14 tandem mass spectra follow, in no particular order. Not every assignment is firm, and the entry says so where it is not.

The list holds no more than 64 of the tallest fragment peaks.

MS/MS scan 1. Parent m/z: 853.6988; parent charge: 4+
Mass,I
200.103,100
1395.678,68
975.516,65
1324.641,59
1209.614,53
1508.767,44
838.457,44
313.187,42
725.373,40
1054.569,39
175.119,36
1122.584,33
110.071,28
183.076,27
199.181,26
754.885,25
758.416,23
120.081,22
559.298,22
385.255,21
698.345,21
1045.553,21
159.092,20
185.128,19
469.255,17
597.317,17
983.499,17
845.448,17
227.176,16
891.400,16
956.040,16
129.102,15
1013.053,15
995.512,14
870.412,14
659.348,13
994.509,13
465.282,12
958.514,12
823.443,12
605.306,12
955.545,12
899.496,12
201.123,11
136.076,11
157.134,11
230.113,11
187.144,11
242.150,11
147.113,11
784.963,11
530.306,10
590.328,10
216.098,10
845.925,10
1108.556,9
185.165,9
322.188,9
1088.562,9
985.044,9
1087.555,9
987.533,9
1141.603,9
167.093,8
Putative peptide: RRN(deam)ALHERAMRRRAQLADSFHLQQFFR 50%; or RRNALHERAMRRRAQ(deam)LADSFHLQQFFR 30%; or RRNALHERAMRRRAQLADSFHLQQFFR as its M+1 isotope 10%
Protein match: Spectrin alpha chain, non-erythrocytic 1 (SPTAN1, Q13813)
Labelled peaks, taking the likeliest candidate: {"H immonium": 110.071, "F immonium": 120.081, "internal-AL-28": 157.134, "b4(3+)": 167.093, "y1": 175.119, "internal-AL": 185.128, "internal-AQ": 200.103, "internal-QL": 242.150, "internal-AQL": 313.187, "y2": 322.188, "y3": 469.255, "y4": 597.317, "y9(2+)": 605.306, "y11(2+)": 698.345, "y5": 725.373, "y12(2+)": 754.885, "y6": 838.457, "y20(3+)": 845.448, "y14-17(2+)": 845.925, "y7": 975.516, "b9-17": 1088.562, "y8": 1122.584, "y9": 1209.614, "y10": 1324.641, "y11": 1395.678, "y12": 1508.767}

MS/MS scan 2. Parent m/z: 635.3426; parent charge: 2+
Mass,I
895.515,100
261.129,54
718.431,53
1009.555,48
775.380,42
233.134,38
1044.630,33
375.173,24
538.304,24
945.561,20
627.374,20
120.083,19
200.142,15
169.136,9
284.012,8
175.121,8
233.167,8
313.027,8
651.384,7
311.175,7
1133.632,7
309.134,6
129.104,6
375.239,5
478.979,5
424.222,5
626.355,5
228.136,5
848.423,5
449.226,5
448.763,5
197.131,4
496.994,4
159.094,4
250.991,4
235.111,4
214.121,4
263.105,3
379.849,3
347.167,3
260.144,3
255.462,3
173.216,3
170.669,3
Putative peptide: M(ox)LNPFIYSLR 50%; or M(ox)LNPFIYSIR 25%; or M(ox)INPFIYSLR 25%
Labelled peaks, taking the likeliest candidate: {"F immonium": 120.083, "y1": 175.121, "b2-64": 197.131, "internal-LN-28": 200.142, "internal-LN": 228.136, "a2": 233.134, "b2": 261.129, "b3-64": 311.175, "b3": 375.173, "y3": 375.239, "y4": 538.304, "y5": 651.384, "y7": 895.515, "y8": 1009.555}

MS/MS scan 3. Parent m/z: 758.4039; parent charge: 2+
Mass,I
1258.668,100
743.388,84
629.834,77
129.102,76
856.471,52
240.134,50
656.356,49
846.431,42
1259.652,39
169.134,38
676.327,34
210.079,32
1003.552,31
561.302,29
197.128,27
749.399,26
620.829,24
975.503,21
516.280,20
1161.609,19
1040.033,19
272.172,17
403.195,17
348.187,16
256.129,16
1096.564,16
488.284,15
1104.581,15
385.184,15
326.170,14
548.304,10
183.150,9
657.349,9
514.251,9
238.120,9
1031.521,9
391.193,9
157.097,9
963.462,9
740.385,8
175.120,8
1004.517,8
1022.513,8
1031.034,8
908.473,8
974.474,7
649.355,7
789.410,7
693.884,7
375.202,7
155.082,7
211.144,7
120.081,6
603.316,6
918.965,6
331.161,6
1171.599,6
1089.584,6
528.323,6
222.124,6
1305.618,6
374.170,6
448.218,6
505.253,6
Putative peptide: EKPGTFLSPMGVPR 99%
Formula: C68H110N18O19S
Mass error: +1.1 ppm
Protein match: Kelch-like protein 33 (KLHL33, A6NCF5)
Labelled peaks: {"F immonium": 120.081, "internal-GV-28": 129.102, "internal-PG": 155.082, "internal-GV": 157.097, "internal-VP-28": 169.134, "y1": 175.120, "internal-VP": 197.128, "internal-PGT-18": 238.120, "b2-18": 240.134, "internal-PGT": 256.129, "y2": 272.172, "internal-PGTF": 403.195, "internal-PGTFL": 516.280, "internal-PGTFLS": 603.316, "y12-18(2+)": 620.829, "y12(2+)": 629.834, "y6": 656.356, "y13(2+)": 693.884, "y7": 743.388, "precursor-18(2+)": 749.399, "y8": 856.471, "y9": 1003.552, "y10": 1104.581, "y11": 1161.609, "y12": 1258.668}

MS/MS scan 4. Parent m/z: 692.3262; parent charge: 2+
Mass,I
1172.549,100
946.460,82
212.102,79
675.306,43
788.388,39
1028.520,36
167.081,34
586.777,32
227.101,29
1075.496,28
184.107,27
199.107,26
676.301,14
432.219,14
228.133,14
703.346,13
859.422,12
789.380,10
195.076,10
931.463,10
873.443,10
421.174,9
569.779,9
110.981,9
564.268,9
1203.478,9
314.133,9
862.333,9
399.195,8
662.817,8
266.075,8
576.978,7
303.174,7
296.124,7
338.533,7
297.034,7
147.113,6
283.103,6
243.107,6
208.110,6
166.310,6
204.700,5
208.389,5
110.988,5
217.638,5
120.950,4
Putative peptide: PNPESALNEEAGR 99%
Formula: C56H90N18O23
Mass error: -3.4 ppm
Protein match: Ubiquitin-conjugating enzyme E2 S (UBE2S, Q16763)
Labelled peaks: {"a2": 184.107, "b2-17": 195.076, "internal-PE-28": 199.107, "b2": 212.102, "internal-PE": 227.101, "internal-LN": 228.133, "internal-PES-18": 296.124, "y3": 303.174, "internal-PES": 314.133, "b4-17": 421.174, "y4": 432.219, "y11(2+)": 586.777, "y6": 675.306, "y7": 788.388, "y8": 859.422, "y9": 946.460, "y10": 1075.496, "y11": 1172.549}

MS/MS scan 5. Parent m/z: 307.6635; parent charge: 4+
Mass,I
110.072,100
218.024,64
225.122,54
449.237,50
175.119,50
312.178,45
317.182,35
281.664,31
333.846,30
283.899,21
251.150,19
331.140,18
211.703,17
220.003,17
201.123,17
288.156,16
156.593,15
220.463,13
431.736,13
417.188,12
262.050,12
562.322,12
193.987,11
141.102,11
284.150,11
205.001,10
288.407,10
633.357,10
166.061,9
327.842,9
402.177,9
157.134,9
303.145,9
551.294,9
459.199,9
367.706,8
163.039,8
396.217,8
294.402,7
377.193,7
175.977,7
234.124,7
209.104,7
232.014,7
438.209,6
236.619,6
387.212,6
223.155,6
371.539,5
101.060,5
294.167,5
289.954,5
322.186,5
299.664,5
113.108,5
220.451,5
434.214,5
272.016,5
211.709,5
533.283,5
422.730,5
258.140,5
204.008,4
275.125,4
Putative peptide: DLHAGTALHHR 99%
Formula: C52H82N20O15
Mass error: -1.6 ppm
Protein match: POU domain, class 3, transcription factor 3 (POU3F3, P20264)
Labelled peaks: {"H immonium": 110.072, "y2(2+)": 156.593, "y1": 175.119, "a2": 201.123, "internal-HA": 209.104, "internal-LH-28": 223.155, "y3(2+)": 225.122, "internal-LH": 251.150, "internal-HH": 275.125, "y4(2+)": 281.664, "y8(3+)": 288.156, "y2-18": 294.167, "y2": 312.178, "y5(2+)": 317.182, "internal-LHA": 322.186, "y9(3+)": 333.846, "y6(2+)": 367.706, "y10(3+)": 371.539, "y7-18(2+)": 387.212, "y7(2+)": 396.217, "y8-18(2+)": 422.730, "y8(2+)": 431.736, "y3": 449.237, "y4": 562.322, "y5": 633.357}

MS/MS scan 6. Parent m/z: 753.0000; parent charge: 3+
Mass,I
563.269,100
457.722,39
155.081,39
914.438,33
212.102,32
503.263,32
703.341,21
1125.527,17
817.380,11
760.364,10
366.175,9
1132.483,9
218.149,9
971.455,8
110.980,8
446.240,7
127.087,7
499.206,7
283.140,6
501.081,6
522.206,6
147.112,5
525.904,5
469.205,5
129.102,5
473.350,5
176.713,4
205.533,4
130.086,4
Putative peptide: ASGTEASSTDPGAPGGPGGAEGPMAK 90%
Formula: C91H145N27O38S
Mass error: -8.1 ppm
Protein match: Ubiquitin-conjugating enzyme E2 S (UBE2S, Q16763)
Labelled peaks: {"internal-PG-28": 127.087, "y1-18": 129.102, "y1-17": 130.086, "y1": 147.112, "internal-PG": 155.081, "internal-PGG": 212.102, "y2": 218.149, "internal-GAPG": 283.140, "internal-PGGPG": 366.175, "y4": 446.240, "y10(2+)": 457.722, "internal-PGGAEG": 469.205, "b6-18": 499.206, "y5": 503.263, "y13(2+)": 563.269, "y7": 703.341, "y8": 760.364, "y9": 817.380, "y10": 914.438, "y11": 971.455, "y13": 1125.527, "b13": 1132.483}

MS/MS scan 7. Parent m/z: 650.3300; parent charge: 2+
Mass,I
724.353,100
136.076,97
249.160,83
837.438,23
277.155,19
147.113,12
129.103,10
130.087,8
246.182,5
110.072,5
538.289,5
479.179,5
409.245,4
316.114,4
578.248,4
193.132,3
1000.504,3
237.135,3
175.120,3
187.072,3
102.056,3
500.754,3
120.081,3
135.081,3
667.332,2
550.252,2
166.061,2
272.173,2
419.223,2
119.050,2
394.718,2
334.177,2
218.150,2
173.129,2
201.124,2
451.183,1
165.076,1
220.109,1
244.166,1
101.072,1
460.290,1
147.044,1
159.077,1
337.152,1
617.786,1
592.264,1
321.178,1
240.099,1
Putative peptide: (ac)-EKYLGEEYVK 98%
Formula: C60H90N12O20
Mass error: +4.6 ppm
Protein match: Serotransferrin (TF, P02787)
Labelled peaks: {"E immonium": 102.056, "y1-18": 129.103, "y1-17": 130.087, "Y immonium": 136.076, "y1": 147.113, "internal-GE-28": 159.077, "internal-GE": 187.072, "y2": 246.182, "internal-YL-28": 249.160, "internal-YL": 277.155, "internal-GEE": 316.114, "internal-YLG": 334.177, "y3": 409.245, "y7(2+)": 419.223, "internal-GEEY": 479.179, "y8(2+)": 500.754, "y4": 538.289, "y5": 667.332, "y6": 724.353, "y7": 837.438, "y8": 1000.504}

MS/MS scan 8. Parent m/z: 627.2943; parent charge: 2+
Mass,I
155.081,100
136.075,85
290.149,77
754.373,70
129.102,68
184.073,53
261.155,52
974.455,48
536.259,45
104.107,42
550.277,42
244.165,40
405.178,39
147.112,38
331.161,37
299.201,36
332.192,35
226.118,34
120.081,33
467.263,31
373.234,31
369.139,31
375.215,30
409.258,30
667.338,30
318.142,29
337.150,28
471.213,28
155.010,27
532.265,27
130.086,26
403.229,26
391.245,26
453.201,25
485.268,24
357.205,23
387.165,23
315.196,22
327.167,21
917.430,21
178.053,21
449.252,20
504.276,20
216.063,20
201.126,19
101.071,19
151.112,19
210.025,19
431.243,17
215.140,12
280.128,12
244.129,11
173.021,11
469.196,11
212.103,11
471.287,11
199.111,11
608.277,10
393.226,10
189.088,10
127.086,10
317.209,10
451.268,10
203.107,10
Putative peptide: (pyro)-QAPGYSYTAANK 99%
Formula: C56H80N14O19
Mass error: +1.3 ppm
Protein match: Cytochrome c (CYCS, P99999)
Labelled peaks: {"Q immonium": 101.071, "y1-18": 129.102, "y1-17": 130.086, "Y immonium": 136.075, "y1": 147.112, "a2": 155.081, "internal-APG": 226.118, "y2-17": 244.129, "y2": 261.155, "b3": 280.128, "internal-PGY": 318.142, "y3": 332.192, "b4": 337.150, "y4": 403.229, "internal-PGYS": 405.178, "y5": 504.276, "y10(2+)": 536.259, "y6": 667.338, "y7": 754.373, "y8": 917.430, "y9": 974.455}

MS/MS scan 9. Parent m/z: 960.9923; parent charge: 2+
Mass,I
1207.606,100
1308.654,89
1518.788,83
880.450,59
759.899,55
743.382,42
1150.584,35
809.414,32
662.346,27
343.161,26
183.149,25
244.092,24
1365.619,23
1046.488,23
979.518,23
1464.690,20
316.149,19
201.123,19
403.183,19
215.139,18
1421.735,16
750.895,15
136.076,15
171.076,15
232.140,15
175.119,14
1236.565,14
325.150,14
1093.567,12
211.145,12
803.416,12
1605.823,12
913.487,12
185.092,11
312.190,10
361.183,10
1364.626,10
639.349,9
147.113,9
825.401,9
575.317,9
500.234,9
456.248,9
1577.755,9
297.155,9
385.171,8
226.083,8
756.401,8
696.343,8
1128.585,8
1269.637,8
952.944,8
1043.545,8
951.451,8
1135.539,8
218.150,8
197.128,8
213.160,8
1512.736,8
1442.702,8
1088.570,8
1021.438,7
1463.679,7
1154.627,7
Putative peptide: SDISPLTGGNVAFSTLEGR 90%
Formula: C82H133N23O30
Mass error: +5.8 ppm
Protein match: Laminin subunit gamma-1 (LAMC1, P11047)
Labelled peaks: {"y1": 175.119, "internal-PL-28": 183.149, "internal-SP": 185.092, "internal-LT-18": 197.128, "internal-IS": 201.123, "internal-PL": 211.145, "internal-LT": 215.139, "y2": 232.140, "internal-PLT": 312.190, "b3": 316.149, "y3": 361.183, "b4-18": 385.171, "b4": 403.183, "b5": 500.234, "y5": 575.317, "y6": 662.346, "y15-18(2+)": 750.895, "y15(2+)": 759.899, "y16(2+)": 803.416, "y7": 809.414, "y8": 880.450, "y9": 979.518, "y10": 1093.567, "y11": 1150.584, "y12": 1207.606, "y13": 1308.654, "y14": 1421.735, "y15": 1518.788, "y16": 1605.823}

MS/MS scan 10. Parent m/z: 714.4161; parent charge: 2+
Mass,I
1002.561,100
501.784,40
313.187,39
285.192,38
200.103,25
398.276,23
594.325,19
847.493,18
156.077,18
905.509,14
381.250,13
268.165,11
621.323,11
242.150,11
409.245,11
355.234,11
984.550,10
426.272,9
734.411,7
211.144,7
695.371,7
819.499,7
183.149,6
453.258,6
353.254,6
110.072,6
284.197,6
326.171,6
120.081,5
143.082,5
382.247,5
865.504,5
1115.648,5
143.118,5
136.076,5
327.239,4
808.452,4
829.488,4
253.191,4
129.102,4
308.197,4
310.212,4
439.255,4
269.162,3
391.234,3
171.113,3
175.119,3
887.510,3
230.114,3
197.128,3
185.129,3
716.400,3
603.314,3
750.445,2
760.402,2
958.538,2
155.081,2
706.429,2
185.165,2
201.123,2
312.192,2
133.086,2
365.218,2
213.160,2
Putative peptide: AAGLLPPLTPDLLH 99%
Formula: C67H110N16O18
Mass error: -0.5 ppm
Protein match: Kelch-like protein 33 (KLHL33, A6NCF5)
Labelled peaks: {"H immonium": 110.072, "b2": 143.082, "internal-GL-28": 143.118, "y1": 156.077, "internal-GL": 171.113, "internal-LP-28": 183.149, "b3": 200.103, "internal-LP": 211.144, "internal-AGL": 242.150, "y2": 269.162, "internal-GLL": 284.197, "a4": 285.192, "internal-LPP": 308.197, "internal-PLT": 312.192, "b4": 313.187, "internal-PDL": 326.171, "internal-AGLL": 355.234, "internal-GLLP": 381.250, "y3": 382.247, "a5": 398.276, "internal-PPLT": 409.245, "b5": 426.272, "internal-PDLL": 439.255, "y8(2+)": 453.258, "y9(2+)": 501.784, "y5": 594.325, "internal-PPLTPD": 621.323, "y6": 695.371, "y7": 808.452, "y8": 905.509, "y9-18": 984.550, "y9": 1002.561, "y10": 1115.648}

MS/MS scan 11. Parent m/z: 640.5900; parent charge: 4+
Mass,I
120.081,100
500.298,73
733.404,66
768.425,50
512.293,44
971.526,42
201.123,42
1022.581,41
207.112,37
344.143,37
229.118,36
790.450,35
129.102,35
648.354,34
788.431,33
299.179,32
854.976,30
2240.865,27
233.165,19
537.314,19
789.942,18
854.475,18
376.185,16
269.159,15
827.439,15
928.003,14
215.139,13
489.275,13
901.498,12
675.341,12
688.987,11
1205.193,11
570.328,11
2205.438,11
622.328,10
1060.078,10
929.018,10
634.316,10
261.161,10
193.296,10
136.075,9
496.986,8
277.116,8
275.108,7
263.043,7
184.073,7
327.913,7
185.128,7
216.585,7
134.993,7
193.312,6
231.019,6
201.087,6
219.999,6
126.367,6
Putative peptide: DLFLESFEITDVKPLKGDHLSR 90%
Formula: C116H183N29O36
Mass error: -2.8 ppm
Protein match: RNA-binding protein PNO1 (PNO1, Q9NRX1)
Labelled peaks: {"F immonium": 120.081, "a2": 201.123, "b2": 229.118, "b3": 376.185, "b4": 489.275, "y4": 512.293, "y13(2+)": 733.404, "y14(2+)": 789.942, "y15(2+)": 854.475, "y15(2+) iso1": 854.976, "y16(2+)": 928.003, "y17(2+)": 971.526, "y9": 1022.581}

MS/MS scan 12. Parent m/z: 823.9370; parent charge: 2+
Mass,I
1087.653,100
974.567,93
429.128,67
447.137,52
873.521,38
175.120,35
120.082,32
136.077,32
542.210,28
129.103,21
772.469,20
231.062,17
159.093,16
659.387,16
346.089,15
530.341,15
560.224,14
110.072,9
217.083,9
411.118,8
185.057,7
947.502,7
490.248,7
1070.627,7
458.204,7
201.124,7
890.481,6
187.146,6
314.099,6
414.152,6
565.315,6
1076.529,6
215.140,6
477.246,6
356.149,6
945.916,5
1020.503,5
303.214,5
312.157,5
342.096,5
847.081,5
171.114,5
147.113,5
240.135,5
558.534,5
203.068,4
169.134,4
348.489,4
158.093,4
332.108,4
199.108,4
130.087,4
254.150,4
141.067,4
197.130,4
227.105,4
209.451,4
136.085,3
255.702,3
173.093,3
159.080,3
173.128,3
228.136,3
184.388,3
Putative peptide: DDDTIITTLENLKR 99%
Formula: C69H119N19O27
Mass error: +4.3 ppm
Protein match: Cytoplasmic dynein 1 heavy chain 1 (DYNC1H1, Q14204)
Labelled peaks: {"y1-17": 158.093, "y1": 175.120, "internal-TI-28": 187.146, "internal-TI-18": 197.130, "a2": 203.068, "internal-TI": 215.140, "internal-DT": 217.083, "internal-NL": 228.136, "b2": 231.062, "y2": 303.214, "internal-DDT-18": 314.099, "internal-DDT": 332.108, "b3": 346.089, "b4-18": 429.128, "b4": 447.137, "y4": 530.341, "b5-18": 542.210, "b5": 560.224, "y5": 659.387, "y6": 772.469, "y7": 873.521, "y8": 974.567, "y9-17": 1070.627, "y9": 1087.653}

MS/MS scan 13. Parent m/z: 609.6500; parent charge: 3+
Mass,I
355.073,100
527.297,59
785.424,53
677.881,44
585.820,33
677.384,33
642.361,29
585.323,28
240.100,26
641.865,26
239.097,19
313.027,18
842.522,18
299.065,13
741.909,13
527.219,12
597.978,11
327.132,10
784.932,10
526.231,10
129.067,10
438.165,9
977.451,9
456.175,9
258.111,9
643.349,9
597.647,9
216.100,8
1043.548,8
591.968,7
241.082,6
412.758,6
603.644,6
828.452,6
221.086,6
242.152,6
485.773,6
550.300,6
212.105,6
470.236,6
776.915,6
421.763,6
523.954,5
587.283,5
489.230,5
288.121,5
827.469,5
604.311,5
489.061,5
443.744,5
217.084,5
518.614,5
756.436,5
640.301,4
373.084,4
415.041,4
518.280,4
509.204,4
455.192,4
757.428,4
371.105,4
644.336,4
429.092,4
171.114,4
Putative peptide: EQSQ(deam)ALAQSIKDPGPTR 45%; or EQSQALAQ(deam)SIKDPGPTR 40%
Protein match: TM2 domain-containing protein 3 (TM2D3, Q9BRN9)
Labelled peaks, taking the likeliest candidate: {"b2-18": 240.100, "b2-17": 241.082, "b2": 258.111, "internal-SQ(deam)A": 288.121, "b3-18": 327.132, "b4-18": 456.175, "y9(2+)": 485.773, "y15(3+)": 523.954, "b5-18": 527.219, "y5": 527.297, "y11(2+)": 585.323, "y11(2+) iso1": 585.820, "precursor-18(3+)": 603.644, "b6-18": 640.301, "y12(2+)": 641.865, "y12(2+) iso1": 642.361, "y13(2+)": 677.384, "y13(2+) iso1": 677.881, "y14(2+)": 741.909, "y15-17(2+)": 776.915, "y15(2+)": 785.424}

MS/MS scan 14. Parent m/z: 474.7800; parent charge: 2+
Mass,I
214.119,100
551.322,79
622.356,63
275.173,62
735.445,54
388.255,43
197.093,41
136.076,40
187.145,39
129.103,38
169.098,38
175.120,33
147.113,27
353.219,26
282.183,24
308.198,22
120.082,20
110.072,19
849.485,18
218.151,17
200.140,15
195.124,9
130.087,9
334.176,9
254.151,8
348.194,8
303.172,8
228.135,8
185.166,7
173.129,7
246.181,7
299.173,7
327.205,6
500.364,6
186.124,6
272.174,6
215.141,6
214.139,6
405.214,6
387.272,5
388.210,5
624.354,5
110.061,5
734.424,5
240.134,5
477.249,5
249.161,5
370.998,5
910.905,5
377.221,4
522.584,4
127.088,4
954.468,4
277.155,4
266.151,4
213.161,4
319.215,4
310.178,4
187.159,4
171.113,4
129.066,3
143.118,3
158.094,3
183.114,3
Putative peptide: VNLAYLGAK 99%
Formula: C44H73N11O12
Mass error: +1.5 ppm
Labelled peaks: {"internal-GA": 129.066, "y1-18": 129.103, "y1-17": 130.087, "Y immonium": 136.076, "internal-LG-28": 143.118, "y1": 147.113, "internal-LG": 171.113, "a2": 186.124, "b2-17": 197.093, "y2-18": 200.140, "b2": 214.119, "y2": 218.151, "internal-NL": 228.135, "internal-YL-28": 249.161, "y3": 275.173, "internal-YL": 277.155, "internal-NLA": 299.173, "y6-17(2+)": 303.172, "b3-17": 310.178, "b3": 327.205, "internal-YLG": 334.176, "internal-LAY": 348.194, "y4": 388.255, "internal-AYLG": 405.214, "y5": 551.322, "y6": 622.356, "y7": 735.445, "y8": 849.485}

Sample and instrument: The material is from Homo sapiens. Fragmentation was done with HCD.